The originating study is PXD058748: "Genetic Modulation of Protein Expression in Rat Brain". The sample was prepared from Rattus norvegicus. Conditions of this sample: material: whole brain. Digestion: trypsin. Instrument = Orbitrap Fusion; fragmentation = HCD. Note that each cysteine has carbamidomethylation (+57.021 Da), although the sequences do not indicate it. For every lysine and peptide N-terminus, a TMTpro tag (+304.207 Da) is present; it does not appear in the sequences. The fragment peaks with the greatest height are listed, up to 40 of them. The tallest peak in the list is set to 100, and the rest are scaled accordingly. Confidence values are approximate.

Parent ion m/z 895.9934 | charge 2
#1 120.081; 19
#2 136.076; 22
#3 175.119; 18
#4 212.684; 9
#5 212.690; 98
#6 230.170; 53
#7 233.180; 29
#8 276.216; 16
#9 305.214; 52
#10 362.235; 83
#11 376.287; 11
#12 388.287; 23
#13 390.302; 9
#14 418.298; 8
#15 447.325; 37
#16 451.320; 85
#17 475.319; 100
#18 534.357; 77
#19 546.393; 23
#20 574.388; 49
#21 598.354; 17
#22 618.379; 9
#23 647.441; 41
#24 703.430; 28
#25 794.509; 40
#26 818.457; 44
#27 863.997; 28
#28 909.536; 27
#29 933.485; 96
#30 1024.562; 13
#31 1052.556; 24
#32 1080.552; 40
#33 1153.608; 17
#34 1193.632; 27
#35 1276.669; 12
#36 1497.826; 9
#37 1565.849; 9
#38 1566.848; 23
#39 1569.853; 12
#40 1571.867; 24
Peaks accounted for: 120.081 -> Imm-F, 305.214 -> cleaved tag, 362.235 -> b1, 447.325 -> a2, 451.320 -> y1, 475.319 -> b2, 534.357 -> y2-CH4SO, 546.393 -> a3, 574.388 -> b3, 598.354 -> y2, 647.441 -> y3-CH4SO, 703.430 -> b4, 794.509 -> y4-CH4SO, 818.457 -> b5, 863.997 -> precursor-CH4SO^2+, 909.536 -> y5-CH4SO, 933.485 -> b6, 1024.562 -> y6-CH4SO, 1052.556 -> a7, 1080.552 -> b7, 1153.608 -> y7-CH4SO, 1193.632 -> b8, 1276.669 -> b9-CH4SO
Proposed peptide: GLVEDDFLM[+15.9949]K (prob. 99%)
Mods: oxidation on M9
Molecular formula: C68[13C]14H133N13[15N]4O24S
Mass error: -3.3 ppm
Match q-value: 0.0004
Source protein: SET binding factor 1 (Sbf1, M0RAP5)
Location: 409-418
Observed mass: 1789.972 Da
Residues whose order the peaks leave open: none